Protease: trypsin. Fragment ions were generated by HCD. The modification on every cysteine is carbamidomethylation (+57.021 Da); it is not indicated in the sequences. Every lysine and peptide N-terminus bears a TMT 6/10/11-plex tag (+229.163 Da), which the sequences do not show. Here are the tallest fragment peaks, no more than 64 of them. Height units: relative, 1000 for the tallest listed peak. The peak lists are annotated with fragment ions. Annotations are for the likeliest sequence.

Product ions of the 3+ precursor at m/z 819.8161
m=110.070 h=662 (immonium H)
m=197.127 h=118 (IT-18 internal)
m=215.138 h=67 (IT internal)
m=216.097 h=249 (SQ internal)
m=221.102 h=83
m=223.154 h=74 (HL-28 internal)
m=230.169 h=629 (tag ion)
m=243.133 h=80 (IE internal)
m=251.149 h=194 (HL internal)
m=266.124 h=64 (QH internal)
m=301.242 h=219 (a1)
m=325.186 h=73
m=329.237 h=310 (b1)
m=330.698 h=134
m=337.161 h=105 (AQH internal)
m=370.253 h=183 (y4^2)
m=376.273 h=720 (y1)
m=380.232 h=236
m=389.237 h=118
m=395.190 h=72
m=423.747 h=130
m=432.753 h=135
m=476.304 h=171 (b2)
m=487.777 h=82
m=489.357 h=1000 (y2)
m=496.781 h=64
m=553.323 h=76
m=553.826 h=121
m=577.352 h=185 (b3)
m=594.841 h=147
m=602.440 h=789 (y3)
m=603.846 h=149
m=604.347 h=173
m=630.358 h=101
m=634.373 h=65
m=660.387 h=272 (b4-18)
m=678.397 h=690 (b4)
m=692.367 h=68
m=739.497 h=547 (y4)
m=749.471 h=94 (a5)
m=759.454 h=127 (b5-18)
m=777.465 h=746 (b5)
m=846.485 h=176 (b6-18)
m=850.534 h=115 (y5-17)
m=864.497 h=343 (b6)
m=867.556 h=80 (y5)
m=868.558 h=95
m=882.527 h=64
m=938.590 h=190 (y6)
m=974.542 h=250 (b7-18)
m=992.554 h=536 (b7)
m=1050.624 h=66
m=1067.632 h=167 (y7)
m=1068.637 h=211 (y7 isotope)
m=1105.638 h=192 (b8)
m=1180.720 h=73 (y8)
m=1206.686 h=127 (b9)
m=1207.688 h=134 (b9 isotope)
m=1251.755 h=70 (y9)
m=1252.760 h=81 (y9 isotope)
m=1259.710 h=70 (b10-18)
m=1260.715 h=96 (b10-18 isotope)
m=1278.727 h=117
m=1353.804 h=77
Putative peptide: VFTTVSQITAIEAQHLLK (0.99)
Mods: only the fixed ones; Elemental formula: C107[13C]8H191N25[15N]2O31; Explained intensity: 82%; Bonds covered: 17 of 17; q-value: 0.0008; Measured neutral mass: 2456.426 Da; Peptide ends: one end was not made by the enzyme